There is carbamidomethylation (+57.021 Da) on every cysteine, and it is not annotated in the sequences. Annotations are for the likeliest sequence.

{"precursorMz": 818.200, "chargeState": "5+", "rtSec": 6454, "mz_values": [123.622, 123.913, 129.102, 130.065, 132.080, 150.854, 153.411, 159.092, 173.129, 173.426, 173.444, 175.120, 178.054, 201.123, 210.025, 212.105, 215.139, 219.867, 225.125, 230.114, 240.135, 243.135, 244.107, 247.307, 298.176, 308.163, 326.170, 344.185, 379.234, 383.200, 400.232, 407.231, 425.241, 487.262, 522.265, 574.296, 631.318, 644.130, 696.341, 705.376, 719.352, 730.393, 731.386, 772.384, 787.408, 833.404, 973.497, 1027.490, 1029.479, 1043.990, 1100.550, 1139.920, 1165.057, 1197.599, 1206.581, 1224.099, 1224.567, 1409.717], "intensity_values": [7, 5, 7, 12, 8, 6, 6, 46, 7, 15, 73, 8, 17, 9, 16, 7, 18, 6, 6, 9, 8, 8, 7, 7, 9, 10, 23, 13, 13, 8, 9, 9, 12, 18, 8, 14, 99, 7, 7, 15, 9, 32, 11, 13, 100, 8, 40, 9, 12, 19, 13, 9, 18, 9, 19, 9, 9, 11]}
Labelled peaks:
175.120 → y1
400.232 → y3
487.262 → y4
574.296 → y5
631.318 → y6
730.393 → y7
787.408 → y8
973.497 → y9
243.135 → b2
344.185 → b3
383.200 → y3-NH3
225.125 → b2-H2O
326.170 → b3-H2O
425.241 → b4-H2O
215.139 → a2
173.129 → internal-TV-CO
201.123 → internal-TV
212.105 → internal-NP
230.114 → internal-TQ
240.135 → internal-PAA
244.107 → internal-WG
159.092 → imm(W)
Best candidate: ELTVNPAAAGDVHPIMHHPPSQIDDLETQWGVGSSPQR
Probability correct: 90%
PTMs: none
Molecular formula: C177H272N52O58S
Backbone bonds with an ion: 10 of 37
Precursor neutral mass: 4085.964 Da

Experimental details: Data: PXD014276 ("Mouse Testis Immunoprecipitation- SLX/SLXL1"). The origin of the sample is Mus musculus. The sample: material: testis lysate; treatment: SLX/SLXL1 antibody immunoprecipitation. Protease for the digest: trypsin. Fragmentation was carried out by HCD.